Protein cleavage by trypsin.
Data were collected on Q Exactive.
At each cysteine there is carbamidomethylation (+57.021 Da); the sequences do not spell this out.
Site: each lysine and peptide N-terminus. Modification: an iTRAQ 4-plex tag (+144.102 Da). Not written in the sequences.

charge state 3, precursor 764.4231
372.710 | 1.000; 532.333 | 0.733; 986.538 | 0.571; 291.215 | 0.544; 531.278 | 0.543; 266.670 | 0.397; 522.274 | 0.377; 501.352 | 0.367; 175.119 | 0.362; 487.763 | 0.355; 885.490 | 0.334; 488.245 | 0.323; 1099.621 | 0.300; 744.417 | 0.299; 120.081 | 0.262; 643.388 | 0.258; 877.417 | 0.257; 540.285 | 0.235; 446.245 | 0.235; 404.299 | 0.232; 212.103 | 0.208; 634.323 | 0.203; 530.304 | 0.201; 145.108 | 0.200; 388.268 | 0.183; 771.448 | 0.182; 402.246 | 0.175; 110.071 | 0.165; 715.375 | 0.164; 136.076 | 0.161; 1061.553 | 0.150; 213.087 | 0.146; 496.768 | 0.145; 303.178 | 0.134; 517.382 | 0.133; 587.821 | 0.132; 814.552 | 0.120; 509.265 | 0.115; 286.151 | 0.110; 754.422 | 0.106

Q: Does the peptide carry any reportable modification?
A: None.

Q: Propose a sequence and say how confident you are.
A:
1. KDPDFTSLLTNQLQVQR: firm

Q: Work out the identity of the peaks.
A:
imm(F)	120.08
intact tag	145.11
y1	175.12
int. DP	213.09
b2^2+	266.67
y2-NH3	286.15
y2	303.18
b4^2+	372.71
y3	402.25
b5^2+	446.25
b6-H2O^2+	487.76
b6^2+	496.77
y4	530.30
b7-H2O^2+	531.28
b2	532.33
b7^2+	540.29
b8-H2O^2+	587.82
y5	643.39
b4	744.42
y6-NH3	754.42
y6	771.45
y7	885.49
y8	986.54
b7-H2O	1061.55
y9	1099.62

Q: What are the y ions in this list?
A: y1, y2, y3, y4, y5, y6, y7, y8 and y9.